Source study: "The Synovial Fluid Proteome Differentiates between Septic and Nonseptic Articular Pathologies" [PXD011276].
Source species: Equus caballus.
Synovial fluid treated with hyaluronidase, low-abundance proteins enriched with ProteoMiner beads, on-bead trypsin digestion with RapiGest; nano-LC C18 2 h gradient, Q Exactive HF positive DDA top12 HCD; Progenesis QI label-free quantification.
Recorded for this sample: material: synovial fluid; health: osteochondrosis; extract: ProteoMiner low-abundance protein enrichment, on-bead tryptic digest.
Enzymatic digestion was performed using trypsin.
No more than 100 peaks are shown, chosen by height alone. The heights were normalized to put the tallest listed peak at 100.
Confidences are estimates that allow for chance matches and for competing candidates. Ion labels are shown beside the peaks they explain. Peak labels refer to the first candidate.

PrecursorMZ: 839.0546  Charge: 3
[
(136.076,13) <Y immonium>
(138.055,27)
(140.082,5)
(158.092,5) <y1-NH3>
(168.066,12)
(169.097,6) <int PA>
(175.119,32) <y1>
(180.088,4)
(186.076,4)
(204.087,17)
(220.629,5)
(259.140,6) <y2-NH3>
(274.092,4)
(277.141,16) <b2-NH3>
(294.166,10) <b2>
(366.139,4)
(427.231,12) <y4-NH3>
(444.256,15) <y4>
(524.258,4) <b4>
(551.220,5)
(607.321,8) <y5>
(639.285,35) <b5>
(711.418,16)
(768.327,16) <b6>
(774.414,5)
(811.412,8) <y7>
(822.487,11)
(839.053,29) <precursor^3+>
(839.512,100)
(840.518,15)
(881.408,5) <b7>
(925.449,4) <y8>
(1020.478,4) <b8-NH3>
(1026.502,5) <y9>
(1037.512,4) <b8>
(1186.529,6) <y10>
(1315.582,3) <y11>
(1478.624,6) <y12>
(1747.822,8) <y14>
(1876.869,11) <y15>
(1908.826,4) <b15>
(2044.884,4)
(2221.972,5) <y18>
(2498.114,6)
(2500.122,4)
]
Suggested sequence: HRTEDEIRYEC[Carbamidomethyl]TNGFYPATR, 99%
Modifications: carbamidomethylation on C11; Chemical formula: C107H159N33O36S; Error: +2.9 ppm; Bond coverage: 14 of 19; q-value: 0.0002; Taxon: Equus caballus; Measured neutral mass: 2514.142 Da